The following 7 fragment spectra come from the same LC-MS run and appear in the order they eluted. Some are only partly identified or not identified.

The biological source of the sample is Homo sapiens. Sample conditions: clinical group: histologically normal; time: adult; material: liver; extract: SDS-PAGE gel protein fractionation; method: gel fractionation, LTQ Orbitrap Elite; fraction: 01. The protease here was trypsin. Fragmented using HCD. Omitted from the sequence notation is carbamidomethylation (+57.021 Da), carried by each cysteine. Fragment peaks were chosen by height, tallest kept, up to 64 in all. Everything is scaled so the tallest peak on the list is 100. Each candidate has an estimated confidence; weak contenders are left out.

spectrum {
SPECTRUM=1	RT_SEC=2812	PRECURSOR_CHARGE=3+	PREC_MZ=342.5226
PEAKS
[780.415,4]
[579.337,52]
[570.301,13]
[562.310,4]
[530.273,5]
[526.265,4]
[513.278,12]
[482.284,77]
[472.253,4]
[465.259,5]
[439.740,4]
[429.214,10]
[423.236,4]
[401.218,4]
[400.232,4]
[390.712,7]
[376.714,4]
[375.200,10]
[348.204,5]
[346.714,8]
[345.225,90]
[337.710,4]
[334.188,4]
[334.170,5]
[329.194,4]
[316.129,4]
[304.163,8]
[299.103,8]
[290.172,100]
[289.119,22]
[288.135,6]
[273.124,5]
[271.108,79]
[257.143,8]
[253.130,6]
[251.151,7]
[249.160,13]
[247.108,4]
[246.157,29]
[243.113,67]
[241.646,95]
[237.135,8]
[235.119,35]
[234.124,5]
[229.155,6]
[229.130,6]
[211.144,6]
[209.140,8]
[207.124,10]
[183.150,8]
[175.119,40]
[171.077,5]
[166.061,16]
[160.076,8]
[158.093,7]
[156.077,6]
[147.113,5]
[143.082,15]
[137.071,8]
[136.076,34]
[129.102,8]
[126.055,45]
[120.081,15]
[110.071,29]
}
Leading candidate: (+42.01)-QYLPHVAR [99%]
Error: +0.5 ppm
Identified fragments: Imm-H 110.071, Imm-Y 136.076, a1 143.082, y1-NH3 158.093, b1 171.077, y1 175.119, int(LP-CO) 183.150, int(PH-CO) 207.124, int(HV-CO) 209.140, int(LP) 211.144, y2-NH3 229.130, int(PH) 235.119, int(HV) 237.135, y4++ 241.646, y2 246.157, y5++ 290.172, b2-H2O 316.129, int(PHV) 334.188, y3 345.225, y6++ 346.714, int(LPH) 348.204, b3-H2O 429.214, y4-NH3 465.259, y4 482.284, p++ 513.278, b4-H2O 526.265, y5-NH3 562.310, y5 579.337

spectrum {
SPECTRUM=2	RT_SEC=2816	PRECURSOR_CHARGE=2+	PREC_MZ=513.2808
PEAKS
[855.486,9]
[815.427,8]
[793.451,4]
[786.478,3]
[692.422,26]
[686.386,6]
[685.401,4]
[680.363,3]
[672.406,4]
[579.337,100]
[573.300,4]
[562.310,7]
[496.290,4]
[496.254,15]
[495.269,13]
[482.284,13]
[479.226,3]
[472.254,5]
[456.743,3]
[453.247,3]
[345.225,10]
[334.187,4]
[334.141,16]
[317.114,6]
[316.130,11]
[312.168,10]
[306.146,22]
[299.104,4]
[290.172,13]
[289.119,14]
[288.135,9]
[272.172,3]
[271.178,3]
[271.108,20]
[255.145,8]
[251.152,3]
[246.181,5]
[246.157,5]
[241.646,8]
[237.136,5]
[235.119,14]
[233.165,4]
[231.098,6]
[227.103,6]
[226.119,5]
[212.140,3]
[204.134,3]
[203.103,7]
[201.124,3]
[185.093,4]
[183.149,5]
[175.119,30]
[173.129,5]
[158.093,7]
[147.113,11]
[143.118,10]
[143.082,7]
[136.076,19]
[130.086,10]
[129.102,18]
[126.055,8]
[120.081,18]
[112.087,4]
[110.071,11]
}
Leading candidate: (+42.01)-QYLPHVAR [99%]
Error: +1.6 ppm
Identified fragments: Imm-H 110.071, Imm-R-NH3 112.087, Imm-Y 136.076, a1 143.082, y1-NH3 158.093, y1 175.119, int(PH) 235.119, int(HV) 237.136, y4++ 241.646, y2 246.157, y5++ 290.172, a2 306.146, b2-H2O 316.130, b2-NH3 317.114, b2 334.141, int(PHV) 334.187, y3 345.225, y4 482.284, y5-NH3 562.310, y5 579.337, y6 692.422, y7 855.486

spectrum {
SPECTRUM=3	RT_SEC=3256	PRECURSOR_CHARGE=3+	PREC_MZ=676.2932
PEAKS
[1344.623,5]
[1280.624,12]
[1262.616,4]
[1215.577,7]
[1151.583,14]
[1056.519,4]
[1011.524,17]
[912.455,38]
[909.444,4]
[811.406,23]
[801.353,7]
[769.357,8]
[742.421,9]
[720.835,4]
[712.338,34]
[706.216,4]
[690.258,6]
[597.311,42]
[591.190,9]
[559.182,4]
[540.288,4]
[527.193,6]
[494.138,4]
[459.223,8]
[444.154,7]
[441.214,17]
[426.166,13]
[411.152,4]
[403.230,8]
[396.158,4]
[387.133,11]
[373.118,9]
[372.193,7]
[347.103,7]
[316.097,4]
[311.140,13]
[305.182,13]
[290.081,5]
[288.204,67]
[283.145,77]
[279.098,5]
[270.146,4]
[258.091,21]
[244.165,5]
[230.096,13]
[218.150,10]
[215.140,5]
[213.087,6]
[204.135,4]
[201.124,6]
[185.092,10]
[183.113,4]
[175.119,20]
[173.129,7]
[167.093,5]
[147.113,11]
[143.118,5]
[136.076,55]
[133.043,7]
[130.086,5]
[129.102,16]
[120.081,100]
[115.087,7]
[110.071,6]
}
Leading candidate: FYDPCEGM(+15.99)VTVDGHDIR [99%]
Error: +0.8 ppm
Identified fragments: Imm-H 110.071, Imm-F 120.081, Imm-C(cam) 133.043, Imm-Y 136.076, int(VT-CO) 173.129, y1 175.119, int(VT-H2O) 183.113, int(DP-CO) 185.092, int(VT) 201.124, int(DP) 213.087, int(PC-CO) 230.096, int(PC) 258.091, int(YD) 279.098, a2 283.145, y2 288.204, int(CE) 290.081, b2 311.140, int(CEG) 347.103, int(DPC) 373.118, int(PCE) 387.133, y3 403.230, b3 426.166, int(PCEG) 444.154, int(CEGM(+15.99)) 494.138, y4 540.288, int(PCEGM(+15.99)) 591.190, y5 597.311, int(PCEGM(+15.99)V) 690.258, y6 712.338, y14-CH4SO++ 769.357, y14++ 801.353, y7 811.406, y8 912.455, y9 1011.524, y11-CH4SO 1151.583, y11 1215.577, y12-CH4SO 1280.624, y12 1344.623

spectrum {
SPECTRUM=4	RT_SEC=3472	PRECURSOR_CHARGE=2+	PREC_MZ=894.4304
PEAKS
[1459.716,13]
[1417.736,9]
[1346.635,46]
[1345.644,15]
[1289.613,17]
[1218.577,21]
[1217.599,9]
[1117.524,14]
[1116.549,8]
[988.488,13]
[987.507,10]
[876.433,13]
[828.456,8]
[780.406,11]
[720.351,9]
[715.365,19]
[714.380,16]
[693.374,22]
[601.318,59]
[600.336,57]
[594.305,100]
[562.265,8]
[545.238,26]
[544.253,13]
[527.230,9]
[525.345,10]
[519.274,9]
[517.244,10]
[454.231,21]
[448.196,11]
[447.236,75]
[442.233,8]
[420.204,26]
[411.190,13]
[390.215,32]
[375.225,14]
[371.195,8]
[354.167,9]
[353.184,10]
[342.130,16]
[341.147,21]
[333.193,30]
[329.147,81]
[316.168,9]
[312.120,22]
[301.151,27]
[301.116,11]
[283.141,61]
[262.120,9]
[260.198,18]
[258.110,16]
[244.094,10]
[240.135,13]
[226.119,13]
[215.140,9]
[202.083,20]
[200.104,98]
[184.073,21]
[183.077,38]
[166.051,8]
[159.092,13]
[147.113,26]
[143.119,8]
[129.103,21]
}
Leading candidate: AQELGATECLN(+0.98)PQDLK [70%]; or AQELGATECLNPQ(+0.98)DLK [30%]
Identified fragments (top candidate): y1-H2O 129.103, y1 147.113, b2-NH3 183.077, b2 200.104, y2 260.198, a3 301.151, b3-NH3 312.120, b3 329.147, int(N(+0.98)PQ) 341.147, int(QEL-H2O) 353.184, int(QEL) 371.195, y3 375.225, b4 442.233, int(LN(+0.98)PQ) 454.231, y5 600.336, y6 715.365, y7 828.456, y8 988.488, y9 1117.524, y10 1218.577, y11 1289.613, y12 1346.635, y13 1459.716

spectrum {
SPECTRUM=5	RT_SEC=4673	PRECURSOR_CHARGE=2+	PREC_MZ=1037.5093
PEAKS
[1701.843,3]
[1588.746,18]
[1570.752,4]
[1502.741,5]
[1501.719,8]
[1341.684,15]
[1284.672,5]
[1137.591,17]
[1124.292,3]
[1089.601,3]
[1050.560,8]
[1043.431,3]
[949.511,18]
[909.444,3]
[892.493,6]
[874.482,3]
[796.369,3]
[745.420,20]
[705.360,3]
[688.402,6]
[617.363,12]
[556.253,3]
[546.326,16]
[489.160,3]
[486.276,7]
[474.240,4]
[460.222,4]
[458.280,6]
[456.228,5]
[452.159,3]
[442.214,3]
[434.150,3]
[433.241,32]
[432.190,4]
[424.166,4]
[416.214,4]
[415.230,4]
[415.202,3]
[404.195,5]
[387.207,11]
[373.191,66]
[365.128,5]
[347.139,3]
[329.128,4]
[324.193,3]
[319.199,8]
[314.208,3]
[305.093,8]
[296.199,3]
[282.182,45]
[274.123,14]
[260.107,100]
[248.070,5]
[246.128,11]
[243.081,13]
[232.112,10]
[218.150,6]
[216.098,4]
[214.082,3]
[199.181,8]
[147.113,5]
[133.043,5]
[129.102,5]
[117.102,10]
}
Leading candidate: VCLISCGFSTGFGAAINTAK [99%]
Error: +0.8 ppm
Identified fragments: y1-H2O 129.102, Imm-C(cam) 133.043, y1 147.113, int(NT) 216.098, y2 218.150, a2 232.112, int(CL-CO) 246.128, int(SC) 248.070, b2 260.107, int(CL) 274.123, int(LIS-H2O) 296.199, int(SCG) 305.093, int(LIS) 314.208, y3 319.199, int(CGF) 365.128, b3 373.191, int(CLI) 387.207, y4-H2O 415.230, y4-NH3 416.214, y4 433.241, int(SCGF) 452.159, a4 458.280, int(CLIS) 474.240, b4 486.276, y5 546.326, y6 617.363, y7 688.402, y8 745.420, y9-H2O 874.482, y9 892.493, y10 949.511, y11 1050.560, y12 1137.591, y13 1284.672, y14 1341.684, y15 1501.719, y16 1588.746, y17 1701.843

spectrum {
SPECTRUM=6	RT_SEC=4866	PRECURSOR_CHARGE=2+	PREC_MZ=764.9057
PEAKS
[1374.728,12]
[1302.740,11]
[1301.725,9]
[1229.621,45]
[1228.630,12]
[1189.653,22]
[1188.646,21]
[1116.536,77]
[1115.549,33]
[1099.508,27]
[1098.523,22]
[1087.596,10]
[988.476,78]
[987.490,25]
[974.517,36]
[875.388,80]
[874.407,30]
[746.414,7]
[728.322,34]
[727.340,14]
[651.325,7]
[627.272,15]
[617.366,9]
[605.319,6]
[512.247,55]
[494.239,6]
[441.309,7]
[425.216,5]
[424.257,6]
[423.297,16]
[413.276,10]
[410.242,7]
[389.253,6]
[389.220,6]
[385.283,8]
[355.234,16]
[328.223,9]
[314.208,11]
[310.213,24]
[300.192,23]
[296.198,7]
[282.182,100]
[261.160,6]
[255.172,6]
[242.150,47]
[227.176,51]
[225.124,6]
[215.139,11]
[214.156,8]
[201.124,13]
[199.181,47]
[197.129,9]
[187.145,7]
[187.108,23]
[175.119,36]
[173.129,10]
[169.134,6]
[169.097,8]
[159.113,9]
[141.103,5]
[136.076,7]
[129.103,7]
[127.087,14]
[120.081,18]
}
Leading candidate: VSIIQLFTN(+0.98)SSYR [99%]
Error: +2.3 ppm
Identified fragments: Imm-F 120.081, Imm-Y 136.076, a2 159.113, b2-H2O 169.097, int(SI-CO) 173.129, y1 175.119, b2 187.108, int(II-CO) 199.181, int(SI) 201.124, int(IQ-CO) 214.156, int(II) 227.176, int(IQ) 242.150, int(LF) 261.160, b3-H2O 282.182, int(SII-H2O) 296.198, b3 300.192, int(SII) 314.208, int(IIQ) 355.234, a4 385.283, int(QLF) 389.220, b4 413.276, y3 425.216, y4-H2O 494.239, y4 512.247, y5 627.272, y6 728.322, y7 875.388, y8 988.476, y9-H2O 1098.523, y9-NH3 1099.508, y9 1116.536, y10 1229.621

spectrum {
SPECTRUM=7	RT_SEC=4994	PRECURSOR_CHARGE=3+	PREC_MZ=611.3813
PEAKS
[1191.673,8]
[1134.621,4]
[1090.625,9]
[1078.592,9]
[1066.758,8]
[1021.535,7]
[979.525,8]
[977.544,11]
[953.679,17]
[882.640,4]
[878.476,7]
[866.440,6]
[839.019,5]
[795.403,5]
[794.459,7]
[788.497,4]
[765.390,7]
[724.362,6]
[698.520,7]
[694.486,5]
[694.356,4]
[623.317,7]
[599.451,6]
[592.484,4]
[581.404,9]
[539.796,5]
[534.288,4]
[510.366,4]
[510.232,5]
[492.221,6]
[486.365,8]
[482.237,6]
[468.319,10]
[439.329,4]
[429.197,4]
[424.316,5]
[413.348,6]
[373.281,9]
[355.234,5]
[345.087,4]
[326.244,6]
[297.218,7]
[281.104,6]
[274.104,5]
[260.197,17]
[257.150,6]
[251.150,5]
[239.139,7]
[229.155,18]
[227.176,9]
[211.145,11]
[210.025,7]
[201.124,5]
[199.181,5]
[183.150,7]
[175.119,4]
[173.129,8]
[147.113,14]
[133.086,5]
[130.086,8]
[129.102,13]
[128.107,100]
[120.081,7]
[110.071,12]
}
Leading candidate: (+42.01)-LTGDLSHLAAIVILLLK [99%]
Error: +2.1 ppm
Identified fragments: Imm-H 110.071, a1 128.107, y1-H2O 129.102, y1-NH3 130.086, y1 147.113, int(LS-CO) 173.129, int(IL-CO) 199.181, int(LS) 201.124, int(IL) 227.176, a2 229.155, b2-H2O 239.139, int(HL) 251.150, b2 257.150, y2 260.197, int(TGD) 274.104, int(IVI) 326.244, int(AAIV) 355.234, y3 373.281, b4 429.197, int(IVIL) 439.329, y4 486.365, y5 599.451, y6 698.520, y15++ 788.497, y16++ 839.019, y8 882.640, y9 953.679, b10 1021.535, y10 1066.758, b11 1134.621